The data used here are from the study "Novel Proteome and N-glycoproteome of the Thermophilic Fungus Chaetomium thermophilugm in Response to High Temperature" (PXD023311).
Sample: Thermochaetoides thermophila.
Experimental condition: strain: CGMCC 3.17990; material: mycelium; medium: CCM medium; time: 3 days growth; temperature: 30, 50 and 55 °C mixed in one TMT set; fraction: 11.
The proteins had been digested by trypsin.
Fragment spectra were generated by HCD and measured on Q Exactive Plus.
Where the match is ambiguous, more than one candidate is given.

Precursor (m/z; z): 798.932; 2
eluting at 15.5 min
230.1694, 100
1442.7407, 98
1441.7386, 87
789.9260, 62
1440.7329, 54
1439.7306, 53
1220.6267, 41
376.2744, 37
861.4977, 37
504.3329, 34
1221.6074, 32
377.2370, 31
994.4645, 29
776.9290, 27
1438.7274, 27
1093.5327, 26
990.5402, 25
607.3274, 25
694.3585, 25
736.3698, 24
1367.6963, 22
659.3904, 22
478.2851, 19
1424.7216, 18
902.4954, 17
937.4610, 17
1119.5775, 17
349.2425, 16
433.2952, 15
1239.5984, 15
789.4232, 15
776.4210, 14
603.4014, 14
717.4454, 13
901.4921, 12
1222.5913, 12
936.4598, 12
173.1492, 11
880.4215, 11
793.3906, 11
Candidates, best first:
#1 (+229.16)-FTEEGSNVQK(+229.16) 0.99
Modifications: a TMT 6/10/11-plex tag on the N-terminus and a TMT 6/10/11-plex tag on K10 | Monoisotopic mass: 1595.8561 Da | Intensity explained: 49% | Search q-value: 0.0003 | Stretches of unproven order: none
Assignments:
y1 +K(+229.16)	376.2744
y2 +Q	504.3329
y3 +V	603.4014
y4 +N	717.4454
y6 +GS	861.4977
y7 +E	990.5402
y8 +E	1119.5775
y9 +T	1220.6267
b1 +(+229.16)-F	377.2370
b2 +T	478.2851
b3 +E	607.3274
b4 +E	736.3698
b5 +G	793.3906
b6 +S	880.4215
b7 +N	994.4645
b8 +V	1093.5327
a1	349.2425
precursor-18^2	789.9260
whole tag	230.1694